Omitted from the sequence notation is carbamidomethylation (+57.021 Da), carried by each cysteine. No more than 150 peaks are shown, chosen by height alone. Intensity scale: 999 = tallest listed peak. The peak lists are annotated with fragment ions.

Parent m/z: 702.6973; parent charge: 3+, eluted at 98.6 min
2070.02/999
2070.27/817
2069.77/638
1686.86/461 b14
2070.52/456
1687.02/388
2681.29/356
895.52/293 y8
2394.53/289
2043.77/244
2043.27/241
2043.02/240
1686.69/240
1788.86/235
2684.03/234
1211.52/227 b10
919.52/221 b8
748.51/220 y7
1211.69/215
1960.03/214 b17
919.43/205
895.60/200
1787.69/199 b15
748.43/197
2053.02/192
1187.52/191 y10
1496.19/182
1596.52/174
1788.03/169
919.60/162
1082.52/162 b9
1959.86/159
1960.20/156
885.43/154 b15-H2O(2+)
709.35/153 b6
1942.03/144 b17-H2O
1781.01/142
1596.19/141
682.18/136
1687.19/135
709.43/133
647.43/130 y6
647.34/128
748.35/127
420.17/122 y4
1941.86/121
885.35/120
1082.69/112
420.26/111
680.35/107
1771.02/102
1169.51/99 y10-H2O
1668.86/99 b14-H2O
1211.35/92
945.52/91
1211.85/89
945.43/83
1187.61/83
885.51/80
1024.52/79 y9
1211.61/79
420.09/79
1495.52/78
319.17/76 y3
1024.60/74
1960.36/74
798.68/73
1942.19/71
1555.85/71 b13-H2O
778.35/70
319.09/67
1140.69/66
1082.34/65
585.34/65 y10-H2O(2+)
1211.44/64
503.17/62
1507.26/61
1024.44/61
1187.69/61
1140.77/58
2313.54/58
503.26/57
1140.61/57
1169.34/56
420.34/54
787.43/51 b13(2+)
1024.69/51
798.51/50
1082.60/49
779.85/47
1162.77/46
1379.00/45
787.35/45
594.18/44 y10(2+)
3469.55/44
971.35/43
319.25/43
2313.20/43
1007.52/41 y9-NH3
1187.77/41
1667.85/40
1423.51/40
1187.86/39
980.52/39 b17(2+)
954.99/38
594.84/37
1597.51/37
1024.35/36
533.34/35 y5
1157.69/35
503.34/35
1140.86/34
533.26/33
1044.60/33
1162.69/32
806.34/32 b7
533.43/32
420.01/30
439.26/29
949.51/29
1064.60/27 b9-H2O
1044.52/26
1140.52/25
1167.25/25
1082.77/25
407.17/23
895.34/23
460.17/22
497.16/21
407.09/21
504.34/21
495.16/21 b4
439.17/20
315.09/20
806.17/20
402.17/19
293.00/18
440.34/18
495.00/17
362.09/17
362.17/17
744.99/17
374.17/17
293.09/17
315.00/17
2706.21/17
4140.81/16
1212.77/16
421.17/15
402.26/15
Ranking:
  N(deam)HIETIPIYEFTNITATK - probable
Modified residues: deamidation on N1
Elemental formula: C96H148N22O31
Theoretical neutral mass: 2105.0681 Da
Precursor mass error: +0.9 ppm
Backbone bonds with an ion: 12 of 17
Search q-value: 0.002
From protein: HAD hydrolase, IIB family protein (TS59_0086, A0AAE2EHU3)
Location: 189-206
Precursor neutral mass: 2105.070 Da
Residues whose order the peaks leave open: N1-E4, T5-I6, A16-T17

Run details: Organisms in this study: Mycoplasmoides genitalium G37 and Mycoplasma mycoides subsp. capri str. GM12. The study tests whether the surface protein hexosylation system, which uses hexoses cleaved from exogenous oligosaccharides, is conserved in minimal-genome mycoplasmas, including the synthetic minimal bacterium JCVI-Syn3A. Membrane-enriched proteins were digested and analysed by LC-MS/MS to find hexosylated peptides and sites. Conditions of this sample: strain: JCVI-Syn3A; material: membrane-enriched cell fraction; genotype: synthetic minimal genome; medium: SP4 medium with 3 mg/mL maltose; time: stationary phase; extract: trypsin/Lys-C digest, C18 cleanup. The protease here was trypsin. Instrument | LTQ Orbitrap Velos Pro. MS2 resolution: low (0.5 m/z tolerance).